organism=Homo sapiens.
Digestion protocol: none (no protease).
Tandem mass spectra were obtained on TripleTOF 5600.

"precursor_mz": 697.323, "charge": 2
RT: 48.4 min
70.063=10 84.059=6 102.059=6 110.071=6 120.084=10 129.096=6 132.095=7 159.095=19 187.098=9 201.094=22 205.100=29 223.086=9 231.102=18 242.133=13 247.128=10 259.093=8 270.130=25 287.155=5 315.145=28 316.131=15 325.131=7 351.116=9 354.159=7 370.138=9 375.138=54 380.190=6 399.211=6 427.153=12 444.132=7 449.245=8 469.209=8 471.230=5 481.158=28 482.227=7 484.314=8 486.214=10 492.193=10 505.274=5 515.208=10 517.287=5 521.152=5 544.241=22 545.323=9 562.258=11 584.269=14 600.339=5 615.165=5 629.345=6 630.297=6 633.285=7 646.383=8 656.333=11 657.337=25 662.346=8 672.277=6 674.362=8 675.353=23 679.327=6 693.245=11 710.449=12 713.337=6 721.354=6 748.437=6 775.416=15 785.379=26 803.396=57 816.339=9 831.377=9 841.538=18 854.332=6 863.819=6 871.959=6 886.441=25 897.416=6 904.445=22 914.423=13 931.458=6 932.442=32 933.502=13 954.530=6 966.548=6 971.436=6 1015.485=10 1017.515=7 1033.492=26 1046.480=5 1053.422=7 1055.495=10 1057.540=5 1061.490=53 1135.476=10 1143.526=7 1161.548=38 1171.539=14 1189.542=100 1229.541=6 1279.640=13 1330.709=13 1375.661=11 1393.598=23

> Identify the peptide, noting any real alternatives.
EEFRLQEEQW
Probability: 99%

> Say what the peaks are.
205.100  y1
231.102  a2
259.093  b2
315.145  y2-H2O
316.131  y2-NH3
515.208  int(QEEQ)
544.241  b4-H2O
562.258  b4
657.337  b5-H2O
675.353  b5
785.379  b6-H2O
803.396  b6
904.445  a7
914.423  b7-H2O
932.442  b7
1033.492  a8
1061.490  b8
1161.548  a9
1171.539  b9-H2O
1189.542  b9

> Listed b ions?
b2, b4, b5, b6, b7, b8 and b9.

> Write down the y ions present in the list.
y1.

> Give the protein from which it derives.
Coiled-coil domain-containing protein 171 (CCDC171, Q6TFL3), residues 204 to 213.

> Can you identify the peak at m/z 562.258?
That peak, m/z 562.258, is b4: the first 4 residues (EEFR), charge 1+.